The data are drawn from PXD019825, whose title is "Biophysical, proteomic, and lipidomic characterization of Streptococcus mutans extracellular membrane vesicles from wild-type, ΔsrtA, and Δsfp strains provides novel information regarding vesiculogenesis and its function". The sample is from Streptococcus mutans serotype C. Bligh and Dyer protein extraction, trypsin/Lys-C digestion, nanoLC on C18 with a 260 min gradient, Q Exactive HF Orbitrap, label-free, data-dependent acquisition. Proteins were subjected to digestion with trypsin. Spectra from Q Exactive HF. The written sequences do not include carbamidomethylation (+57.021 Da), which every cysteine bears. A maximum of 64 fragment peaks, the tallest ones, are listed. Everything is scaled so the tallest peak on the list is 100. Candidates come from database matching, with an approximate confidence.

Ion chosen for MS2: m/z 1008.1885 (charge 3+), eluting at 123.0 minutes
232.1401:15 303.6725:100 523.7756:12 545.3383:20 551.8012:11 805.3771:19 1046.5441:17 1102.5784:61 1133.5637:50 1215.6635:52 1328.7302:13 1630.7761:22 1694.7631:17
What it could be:
  YRELQDIIAILGM(+15.99)DELSDEEKTLVGR | probable
Modifications: oxidation on M13
Molecular formula: C130H216N34O46S
Calculated mass: 3021.5329 Da
Share of listed intensity explained: 76%
Backbone bonds with an ion: 8 of 25
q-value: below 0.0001
Taxon: Streptococcus mutans
Observed mass: 3021.544 Da
Fragment assignments:
232.1401	y2
523.7756	y9++
545.3383	y5
551.8012	b9++
805.3771	b6
1046.5441	y9
1102.5784	b9
1133.5637	y10
1215.6635	b10
1328.7302	b11
1630.7761	b14-NH3
1694.7631	y15